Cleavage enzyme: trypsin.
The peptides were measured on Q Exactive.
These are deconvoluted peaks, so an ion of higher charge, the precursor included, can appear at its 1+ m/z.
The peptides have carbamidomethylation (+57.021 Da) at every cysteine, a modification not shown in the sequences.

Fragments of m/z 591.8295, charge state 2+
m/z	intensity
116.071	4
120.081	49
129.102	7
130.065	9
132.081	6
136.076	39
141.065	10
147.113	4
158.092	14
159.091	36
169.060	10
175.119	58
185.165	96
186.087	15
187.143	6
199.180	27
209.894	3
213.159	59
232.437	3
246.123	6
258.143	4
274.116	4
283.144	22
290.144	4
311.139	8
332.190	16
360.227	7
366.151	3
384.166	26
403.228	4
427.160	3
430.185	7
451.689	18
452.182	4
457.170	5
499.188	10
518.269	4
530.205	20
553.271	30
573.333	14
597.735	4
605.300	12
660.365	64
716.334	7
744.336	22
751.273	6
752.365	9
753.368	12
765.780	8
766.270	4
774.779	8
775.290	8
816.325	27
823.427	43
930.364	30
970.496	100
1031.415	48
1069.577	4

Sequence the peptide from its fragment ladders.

Precursor at m/z 591.8295 and 2+, hence neutral mass 1181.644 Da.

The y series is read from the C-terminus and starts from water plus a proton (19.018):
y1 175.119: +156.101 = R
y2 290.144: +115.025 = D
y3 403.228: +113.084 = L/I
y5 573.333: +170.105 = possibly A + V, or G + L/I
y6 660.365: +87.032 = S
y7 823.427: +163.062 = Y
y8 970.496: +147.069 = F
Beyond the last y ion, up to the whole peptide (MH+): 212.16 = possibly L/I + V

b ions read from the N-terminal end; the starting point is a proton (1.007):
b2 213.159: +212.152 = possibly L/I + V
b3 360.227: +147.068 = F

These steps get as far as (212.152 Da)FYS(170.105 Da)LDR, leaving the gaps open. I and L are not distinguished.

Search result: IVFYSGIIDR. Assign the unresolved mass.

IV accounts for the 212.152 gap (calc. 212.152).
GI accounts for the 170.105 gap (calc. 170.106).
The whole peptide comes to 1181.644 Da, against 1181.644 measured.

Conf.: secure, 99%
Ion assignments:
* 120.081 = imm(F)
* 136.076 = imm(Y)
* 158.092 = y1-17
* 175.119 = y1
* 185.165 = a2
* 213.159 = b2
* 258.143 = SGI internal
* 283.144 = FY-28 internal
* 290.144 = y2
* 311.139 = FY internal
* 360.227 = b3
* 403.228 = y3
* 573.333 = y5
* 660.365 = y6
* 823.427 = y7
* 970.496 = y8